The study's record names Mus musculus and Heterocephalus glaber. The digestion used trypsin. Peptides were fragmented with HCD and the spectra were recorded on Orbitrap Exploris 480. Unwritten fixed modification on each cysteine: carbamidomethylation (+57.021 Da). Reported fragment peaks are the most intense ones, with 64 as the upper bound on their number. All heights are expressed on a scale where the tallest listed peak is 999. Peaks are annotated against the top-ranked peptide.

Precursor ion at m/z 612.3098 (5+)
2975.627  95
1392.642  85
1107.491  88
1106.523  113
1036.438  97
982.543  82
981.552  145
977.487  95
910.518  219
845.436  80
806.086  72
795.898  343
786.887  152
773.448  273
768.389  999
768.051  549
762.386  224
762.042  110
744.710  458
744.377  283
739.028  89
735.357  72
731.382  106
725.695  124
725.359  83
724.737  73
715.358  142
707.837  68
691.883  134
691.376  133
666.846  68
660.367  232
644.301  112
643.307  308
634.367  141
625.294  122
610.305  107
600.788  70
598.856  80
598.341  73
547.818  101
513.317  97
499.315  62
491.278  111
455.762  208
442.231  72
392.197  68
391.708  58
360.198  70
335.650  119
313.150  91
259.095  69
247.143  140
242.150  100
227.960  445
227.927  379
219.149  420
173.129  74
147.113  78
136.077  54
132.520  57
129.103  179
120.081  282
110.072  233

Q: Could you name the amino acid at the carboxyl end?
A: K, lysine.

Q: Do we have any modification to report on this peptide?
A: The answer is no.

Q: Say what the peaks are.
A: y20+++ M+1 at 768.39, y20+++ at 768.05, y19+++ M+1 at 744.71, b6+ at 643.31, y19+++ at 744.38, y6+ at 773.45, immonium H at 110.07, y5+ at 660.37, y7+ at 910.52, y7++ at 455.76, y1-H2O+ at 129.10, y8+ at 981.55, y18+++ at 715.36, y12++ M+1 at 691.88, y12++ at 691.38, b6-H2O+ at 625.29, y8++ at 491.28, y9++ at 547.82, b2+ at 242.15, y1+ at 147.11, y10++ at 598.34, b4+ at 442.23, immonium Y at 136.08

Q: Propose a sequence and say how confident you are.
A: LQAENSLASYRQEADDATLAHLDLERK
Estimated probability: 99%